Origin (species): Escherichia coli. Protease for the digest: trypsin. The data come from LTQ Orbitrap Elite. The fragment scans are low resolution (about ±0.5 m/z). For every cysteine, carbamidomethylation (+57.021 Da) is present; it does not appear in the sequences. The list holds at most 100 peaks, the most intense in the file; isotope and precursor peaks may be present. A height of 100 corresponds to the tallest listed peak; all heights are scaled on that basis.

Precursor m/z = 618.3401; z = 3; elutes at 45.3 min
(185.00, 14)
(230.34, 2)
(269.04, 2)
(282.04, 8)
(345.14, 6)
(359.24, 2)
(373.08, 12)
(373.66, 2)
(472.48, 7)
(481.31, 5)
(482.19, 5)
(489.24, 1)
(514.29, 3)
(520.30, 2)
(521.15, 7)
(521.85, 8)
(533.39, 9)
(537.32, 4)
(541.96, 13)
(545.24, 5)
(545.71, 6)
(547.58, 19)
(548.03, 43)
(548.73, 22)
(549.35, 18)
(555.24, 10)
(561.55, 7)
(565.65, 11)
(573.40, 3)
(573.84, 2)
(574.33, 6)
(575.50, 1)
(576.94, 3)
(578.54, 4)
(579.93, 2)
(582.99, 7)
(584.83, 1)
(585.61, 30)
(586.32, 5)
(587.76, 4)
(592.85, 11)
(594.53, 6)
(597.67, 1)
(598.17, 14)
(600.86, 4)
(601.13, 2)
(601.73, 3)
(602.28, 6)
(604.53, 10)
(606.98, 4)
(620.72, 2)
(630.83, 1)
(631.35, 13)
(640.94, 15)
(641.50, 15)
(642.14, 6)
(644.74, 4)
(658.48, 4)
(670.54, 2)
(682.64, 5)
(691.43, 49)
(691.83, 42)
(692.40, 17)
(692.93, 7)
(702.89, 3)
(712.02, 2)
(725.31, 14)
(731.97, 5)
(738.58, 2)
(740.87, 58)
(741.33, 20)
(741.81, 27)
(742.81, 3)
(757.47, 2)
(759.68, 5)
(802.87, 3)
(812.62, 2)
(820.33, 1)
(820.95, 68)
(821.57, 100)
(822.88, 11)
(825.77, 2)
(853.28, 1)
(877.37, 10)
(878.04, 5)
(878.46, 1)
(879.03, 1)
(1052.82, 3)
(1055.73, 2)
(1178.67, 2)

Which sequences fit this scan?
#1 VLCVTALGHTVAEAQKR, 99%

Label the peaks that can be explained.
mz,ion
631.35,y5
548.73,y10 2+
640.94,y12 2+
691.43,y13 2+
740.87,y14 2+
820.95,y15 2+
548.03,y15 3+
877.37,y16 2+
585.61,y16 3+
373.08,b3
573.40,b5
757.47,b7
555.24,b5-H2O
345.14,a3

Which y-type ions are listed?
y5, y10, y12, y13, y14, y15 and y16.